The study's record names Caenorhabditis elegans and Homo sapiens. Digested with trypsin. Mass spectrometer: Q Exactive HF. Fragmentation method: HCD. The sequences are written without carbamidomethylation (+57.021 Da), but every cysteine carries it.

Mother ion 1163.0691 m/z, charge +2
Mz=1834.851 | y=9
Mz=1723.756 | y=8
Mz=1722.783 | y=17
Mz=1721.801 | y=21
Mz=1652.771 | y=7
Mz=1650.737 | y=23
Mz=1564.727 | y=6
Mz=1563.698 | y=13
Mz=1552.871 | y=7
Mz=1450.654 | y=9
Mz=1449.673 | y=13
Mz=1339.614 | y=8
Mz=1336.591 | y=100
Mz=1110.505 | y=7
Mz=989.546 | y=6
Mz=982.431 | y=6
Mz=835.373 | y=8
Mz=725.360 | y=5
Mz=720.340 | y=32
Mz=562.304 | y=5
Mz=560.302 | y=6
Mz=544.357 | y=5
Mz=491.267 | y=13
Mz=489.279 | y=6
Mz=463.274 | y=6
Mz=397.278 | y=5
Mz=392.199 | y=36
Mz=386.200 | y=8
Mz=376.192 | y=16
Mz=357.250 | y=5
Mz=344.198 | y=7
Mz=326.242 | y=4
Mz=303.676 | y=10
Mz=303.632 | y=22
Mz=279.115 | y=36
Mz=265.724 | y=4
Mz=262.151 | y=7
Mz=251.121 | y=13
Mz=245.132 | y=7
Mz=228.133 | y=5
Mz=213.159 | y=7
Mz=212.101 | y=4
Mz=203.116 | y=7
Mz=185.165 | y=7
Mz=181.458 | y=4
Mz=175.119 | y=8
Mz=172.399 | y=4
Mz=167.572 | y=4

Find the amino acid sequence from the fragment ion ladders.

Since the precursor at m/z 1163.0691 has charge 2+, its neutral mass is 2324.124 Da.

Stepping through the y ions from the C-terminus, beginning from water plus a proton (19.018):
y1 175.119: +156.101 = R
y2 262.151: +87.032 = S
y3 376.192: +114.041 = N
y4 489.279: +113.087 = L/I
y6 720.340: +231.061 = possibly A + C(+57.02) (order not shown)
y7 835.373: +115.033 = D
y8 982.431: +147.058 = F
y9 1110.505: +128.074 = Q
y11 1336.591: +226.086 = possibly E + P (order not shown)
y12 1449.673: +113.082 = L/I
y13 1563.698: +114.025 = N
y14 1650.737: +87.039 = S
y16 1834.851: +184.114 = possibly A + L/I (order not shown)
MH+ minus the last y ion: 490.28 = residues not identified by this step

b ladder, read from the N-terminal end, beginning with a proton (1.007):
b2 279.115: +278.108 = possibly D + Y, or F + M (order not shown)
b3 392.199: +113.084 = L/I
b4 491.267: +99.068 = V
b? 989.546: +498.279 = residues not identified by this step

Partial sequence: (278.108 Da)LV(184.114 Da)SNL(226.086 Da)QFD(231.061 Da)LNSR. L is written for L/I.

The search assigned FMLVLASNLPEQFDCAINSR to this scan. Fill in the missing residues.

278.108 Da is FM, whose residues add up to 278.109.
184.114 Da is LA, whose residues add up to 184.121.
226.086 Da is PE, whose residues add up to 226.095.
231.061 Da is C(cam)A, whose residues add up to 231.068.
Calculated mass 2324.129 Da; observed 2324.124 Da.

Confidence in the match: 99%
Peak labels: 175.119 (y1); 262.151 (y2); 376.192 (y3); 489.279 (y4); 720.340 (y6); 835.373 (y7); 982.431 (y8); 1110.505 (y9); 1336.591 (y11); 1449.673 (y12); 1563.698 (y13); 1650.737 (y14); 1721.801 (y15); 1834.851 (y16); 279.115 (b2); 392.199 (b3); 491.267 (b4); 989.546 (b9); 251.121 (a2); 463.274 (a4); 185.165 (int. LV-CO); 213.159 (int. LV); 228.133 (int. NL); 245.132 (int. ML); 326.242 (int. LVL); 344.198 (int. MLV); 386.200 (int. LASN); 397.278 (int. LVLA)